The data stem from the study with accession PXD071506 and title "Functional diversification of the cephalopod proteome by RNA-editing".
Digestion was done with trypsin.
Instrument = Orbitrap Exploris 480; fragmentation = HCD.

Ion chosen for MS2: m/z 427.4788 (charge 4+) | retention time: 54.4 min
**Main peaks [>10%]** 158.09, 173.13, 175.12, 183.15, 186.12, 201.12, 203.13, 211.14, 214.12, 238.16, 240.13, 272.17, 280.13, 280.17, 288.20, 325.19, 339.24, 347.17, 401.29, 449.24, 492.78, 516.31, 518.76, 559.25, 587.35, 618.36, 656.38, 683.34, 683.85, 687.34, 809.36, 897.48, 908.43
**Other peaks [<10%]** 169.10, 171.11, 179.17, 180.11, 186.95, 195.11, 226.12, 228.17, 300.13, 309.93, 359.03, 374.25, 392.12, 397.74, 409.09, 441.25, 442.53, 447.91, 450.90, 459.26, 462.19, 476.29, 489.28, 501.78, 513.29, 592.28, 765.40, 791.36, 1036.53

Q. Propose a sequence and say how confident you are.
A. NVKSLEKVC[Cysteinyl]ADLIR
How sure: 0.90
Close rivals: none close

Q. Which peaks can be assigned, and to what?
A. y1-NH3 = 158.09; internal-SL-CO = 173.13; y1 = 175.12; a2 = 186.12; internal-SL = 201.12; b2 = 214.12; internal-VK = 228.17; y2 = 288.20; b3-NH3 = 325.19; y3 = 401.29; internal-C[Cysteinyl]AD = 409.09; b8-NH3++ = 441.25; y4 = 516.31; y8++ = 518.76; y5 = 587.35; y11++ = 683.34; y11++ isotope = 683.85; y6-H2O = 791.36; y6 = 809.36; y7 = 908.43; y8 = 1036.53

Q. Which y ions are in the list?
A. y1, y2, y3, y4, y5, y6, y7, y8 and y11.

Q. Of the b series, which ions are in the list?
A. b2.

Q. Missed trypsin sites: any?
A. The enzyme failed to cut after K3 and K7, giving a count of 2.